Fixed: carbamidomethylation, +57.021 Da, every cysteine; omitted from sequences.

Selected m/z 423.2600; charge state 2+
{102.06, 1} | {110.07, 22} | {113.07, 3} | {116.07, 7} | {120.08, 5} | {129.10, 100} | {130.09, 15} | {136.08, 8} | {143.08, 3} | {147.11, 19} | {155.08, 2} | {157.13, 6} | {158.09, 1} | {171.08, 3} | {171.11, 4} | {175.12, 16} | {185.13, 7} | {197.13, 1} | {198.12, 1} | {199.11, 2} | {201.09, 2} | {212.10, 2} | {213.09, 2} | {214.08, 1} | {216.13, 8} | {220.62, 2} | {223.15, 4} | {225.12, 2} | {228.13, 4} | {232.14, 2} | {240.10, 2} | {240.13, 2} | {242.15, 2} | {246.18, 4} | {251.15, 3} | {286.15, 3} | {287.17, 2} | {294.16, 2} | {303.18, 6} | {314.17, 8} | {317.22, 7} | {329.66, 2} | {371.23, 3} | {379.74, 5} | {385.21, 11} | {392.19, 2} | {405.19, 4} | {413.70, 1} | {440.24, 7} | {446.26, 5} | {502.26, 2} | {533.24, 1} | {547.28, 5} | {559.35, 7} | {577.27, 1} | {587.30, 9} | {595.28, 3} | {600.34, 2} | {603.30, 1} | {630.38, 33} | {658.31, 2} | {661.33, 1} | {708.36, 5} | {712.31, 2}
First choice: SKALEAVK
Confidence in the match: 99%
Molecular formula: C37H68N10O12
Mass error: +4.3 ppm
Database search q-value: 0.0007
From protein: Aldo-keto reductase family 1 member C2 (AKR1C2, P52895)
Measured neutral mass: 844.505 Da
What each peak is:
147.11: y1 +K
246.18: y2 +V
317.22: y3 +A
446.26: y4 +E
559.35: y5 +L
630.38: y6 +A
379.74: y7^2 +K
216.13: b2 +SK
287.17: b3 +A
600.34: b6 +LEA
129.10: y1-H2O
130.09: y1-NH3
371.23: y7-NH3^2
198.12: b2-H2O
199.11: b2-NH3
314.17: int ALE
385.21: int ALEA
102.06: immonium E

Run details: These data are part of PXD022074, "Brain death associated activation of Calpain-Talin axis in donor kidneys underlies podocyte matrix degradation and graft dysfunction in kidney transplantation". The sample was prepared from Homo sapiens. The digest was prepared with trypsin. Instrument for these spectra: Q Exactive HF.